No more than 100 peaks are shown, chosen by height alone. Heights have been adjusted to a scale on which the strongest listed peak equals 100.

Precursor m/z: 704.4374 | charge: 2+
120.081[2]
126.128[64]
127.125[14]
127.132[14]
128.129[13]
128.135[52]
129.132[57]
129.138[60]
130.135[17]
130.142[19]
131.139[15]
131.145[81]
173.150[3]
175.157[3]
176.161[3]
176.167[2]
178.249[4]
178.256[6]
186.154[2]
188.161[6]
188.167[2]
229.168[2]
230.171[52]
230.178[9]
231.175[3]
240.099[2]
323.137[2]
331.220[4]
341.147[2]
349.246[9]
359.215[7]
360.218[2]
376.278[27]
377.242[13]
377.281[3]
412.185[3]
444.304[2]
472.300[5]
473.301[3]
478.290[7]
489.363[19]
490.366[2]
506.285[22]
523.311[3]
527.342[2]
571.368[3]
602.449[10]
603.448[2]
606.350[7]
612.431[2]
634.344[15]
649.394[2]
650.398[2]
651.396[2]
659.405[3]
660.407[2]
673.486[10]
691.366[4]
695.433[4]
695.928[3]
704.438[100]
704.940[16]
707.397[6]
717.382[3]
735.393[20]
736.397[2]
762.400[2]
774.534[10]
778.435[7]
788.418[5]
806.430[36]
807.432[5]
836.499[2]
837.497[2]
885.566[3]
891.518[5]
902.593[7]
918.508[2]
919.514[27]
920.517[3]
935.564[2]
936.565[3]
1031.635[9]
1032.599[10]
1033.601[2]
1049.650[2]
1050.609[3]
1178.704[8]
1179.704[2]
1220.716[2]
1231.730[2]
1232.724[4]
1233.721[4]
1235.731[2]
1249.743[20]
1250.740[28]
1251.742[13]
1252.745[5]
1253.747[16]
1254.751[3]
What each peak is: 376.278 = y1 +K[+229.1629] | 489.363 = y2 +L | 602.449 = y3 +I | 673.486 = y4 +A | 774.534 = y5 +T | 902.593 = y6 +Q | 1031.635 = y7 +E | 377.242 = b1 +[+229.1629]-F | 506.285 = b2 +E | 634.344 = b3 +Q | 735.393 = b4 +T | 806.430 = b5 +A | 919.514 = b6 +I | 1032.599 = b7 +L | 885.566 = y6-NH3 | 717.382 = b4-H2O | 788.418 = b5-H2O | 349.246 = a1 | 478.290 = a2 | 606.350 = a3 | 707.397 = a4 | 778.435 = a5 | 891.518 = a6 | 695.433 = p-H2O++ | 704.438 = p++ | 120.081 = imm F | 230.171 = cleaved tag | 126.128 = reporter | 127.125 = reporter | 127.132 = reporter | 128.129 = reporter | 128.135 = reporter | 129.132 = reporter | 129.138 = reporter | 130.135 = reporter | 130.142 = reporter | 131.139 = reporter | 131.145 = reporter | 231.175 = cleaved tag 13C | 377.281 = y1 13C | 490.366 = y2 13C | 603.448 = y3 13C | 695.928 = p-H2O++ 13C | 704.940 = p++ 13C | 736.397 = b4 13C | 807.432 = b5 13C | 920.517 = b6 13C | 1033.601 = b7 13C
Sequences that fit:
1. [+229.1629]-FEQTAILK[+229.1629] - secure, 99%
PTMs: a TMT 6/10/11-plex tag on the N-terminus and a TMT 6/10/11-plex tag on K8
Chemical formula: C60[13C]8H112N12[15N]2O17
Calculated mass: 1406.8539 Da
Precursor error: +4.5 ppm
From protein: Abortive phage infection protein C-terminal domain-containing protein (Dhaf_2826, B8FXD1)

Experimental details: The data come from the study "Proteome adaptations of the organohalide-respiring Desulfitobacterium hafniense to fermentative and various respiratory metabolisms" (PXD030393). Species of origin: Desulfitobacterium hafniense DCB-2. Recorded for this sample: strain: DCB-2; material: cells; extract: OFF-Gel peptide fraction; fraction: 06. Cleaved with trypsin. Acquired on Orbitrap Fusion Lumos with HCD.